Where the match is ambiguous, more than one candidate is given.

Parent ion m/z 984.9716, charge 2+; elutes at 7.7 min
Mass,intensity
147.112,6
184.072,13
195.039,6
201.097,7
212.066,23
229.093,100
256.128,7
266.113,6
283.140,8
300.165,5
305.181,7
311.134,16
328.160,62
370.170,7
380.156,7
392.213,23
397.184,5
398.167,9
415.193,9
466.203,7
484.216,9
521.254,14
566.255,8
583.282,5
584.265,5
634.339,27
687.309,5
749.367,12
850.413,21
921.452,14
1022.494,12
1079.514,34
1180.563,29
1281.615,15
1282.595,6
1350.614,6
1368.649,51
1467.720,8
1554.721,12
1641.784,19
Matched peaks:
ion	m/z
y1 +K	147.112
y3 +SA	305.181
y4 +S	392.213
y5 +E	521.254
y6 +L	634.339
y7 +D	749.367
y8 +T	850.413
y9 +A	921.452
y10 +T	1022.494
y11 +G	1079.514
y12 +T	1180.563
y13 +T	1281.615
y14 +S	1368.649
y15 +V	1467.720
y17 +SS	1641.784
b2 +NN	229.093
b3 +V	328.160
b4 +S	415.193
b2-NH3	212.066
b3-NH3	311.134
b4-H2O	397.184
b4-NH3	398.167
b5-H2O	484.216
b6-H2O	583.282
b6-NH3	584.265
a2	201.097
a3	300.165
Shortlist:
- NNVSSVSTTGTATDLESSAK | 0.99
Modifications: none
Theoretical neutral mass: 1967.9284 Da
Precursor mass error: +0.1 ppm
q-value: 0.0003
Measured neutral mass: 1967.929 Da

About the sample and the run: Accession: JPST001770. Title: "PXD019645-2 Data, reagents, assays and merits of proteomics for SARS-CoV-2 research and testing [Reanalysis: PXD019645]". Digestion of the proteins employed trypsin. Recorded on Orbitrap Fusion Lumos.